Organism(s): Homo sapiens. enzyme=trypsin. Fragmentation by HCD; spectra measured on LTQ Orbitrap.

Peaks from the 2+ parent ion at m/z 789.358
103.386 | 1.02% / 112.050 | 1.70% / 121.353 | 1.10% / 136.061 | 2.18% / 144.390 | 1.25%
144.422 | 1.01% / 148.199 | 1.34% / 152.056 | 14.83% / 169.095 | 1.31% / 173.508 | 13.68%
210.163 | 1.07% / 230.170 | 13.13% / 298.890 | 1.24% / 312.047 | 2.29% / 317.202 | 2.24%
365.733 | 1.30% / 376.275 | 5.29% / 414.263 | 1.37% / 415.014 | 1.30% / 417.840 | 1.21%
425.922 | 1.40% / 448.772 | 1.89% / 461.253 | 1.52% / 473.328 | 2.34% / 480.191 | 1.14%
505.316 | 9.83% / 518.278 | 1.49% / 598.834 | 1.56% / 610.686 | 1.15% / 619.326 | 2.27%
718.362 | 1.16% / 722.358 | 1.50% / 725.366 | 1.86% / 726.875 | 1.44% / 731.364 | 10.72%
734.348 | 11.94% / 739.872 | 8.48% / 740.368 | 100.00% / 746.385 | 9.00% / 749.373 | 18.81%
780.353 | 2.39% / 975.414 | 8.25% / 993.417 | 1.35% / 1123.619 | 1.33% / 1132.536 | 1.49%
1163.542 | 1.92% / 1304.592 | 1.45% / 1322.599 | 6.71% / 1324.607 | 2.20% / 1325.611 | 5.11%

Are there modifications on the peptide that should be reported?
The answer is yes: a TMT 6/10/11-plex tag on the N-terminus, phosphorylation on S8 and a TMT 6/10/11-plex tag on K11.

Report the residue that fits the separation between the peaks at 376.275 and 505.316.
They sit 129.041 apart, and that matches glutamate (E) (residue mass 129.043).

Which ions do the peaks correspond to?
230.170 -> whole tag, 317.202 -> b1, 376.275 -> y1, 461.253 -> b3, 480.191 -> y6++, 505.316 -> y2, 518.278 -> b4, 619.326 -> b5, 734.348 -> b6, 740.368 -> precursor-H3PO4++, 746.385 -> y5-H3PO4, 780.353 -> precursor-H2O++, 975.414 -> b9-H3PO4, 1163.542 -> y10-H3PO4

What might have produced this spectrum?
(tmt)-SGSGTDGS(ph)DEK(tmt)
Estimated probability: 0.99
Close rivals: nothing close

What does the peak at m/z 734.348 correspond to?
The peak at m/z 734.348 is the ion b6, which here means the first 6 residues (SGSGTD), charge 1+.

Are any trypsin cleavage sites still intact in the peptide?
No.

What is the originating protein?
YTH domain-containing protein 1 (YTHDC1, Q96MU7), residues 287 to 297.

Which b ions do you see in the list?
b1, b3, b4, b5 and b6.